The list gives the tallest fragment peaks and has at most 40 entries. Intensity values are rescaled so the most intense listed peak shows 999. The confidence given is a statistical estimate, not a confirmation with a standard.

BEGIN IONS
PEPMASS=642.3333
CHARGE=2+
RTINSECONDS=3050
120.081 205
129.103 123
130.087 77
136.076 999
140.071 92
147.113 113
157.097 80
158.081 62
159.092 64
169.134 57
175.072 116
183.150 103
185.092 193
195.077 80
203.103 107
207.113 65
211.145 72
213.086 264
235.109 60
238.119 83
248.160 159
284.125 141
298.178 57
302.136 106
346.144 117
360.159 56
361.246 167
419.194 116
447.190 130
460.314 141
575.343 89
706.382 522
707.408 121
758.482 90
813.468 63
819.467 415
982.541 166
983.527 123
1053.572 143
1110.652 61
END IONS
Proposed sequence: unknown
Measured neutral mass: 1282.652 Da

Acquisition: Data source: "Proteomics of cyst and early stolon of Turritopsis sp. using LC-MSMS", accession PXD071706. Sample details: organism: Turritopsis sp; material: cyst; treatment: mechanical injury. Protein digestion was performed with trypsin. Recorded with HCD fragmentation (instrument: LTQ Orbitrap).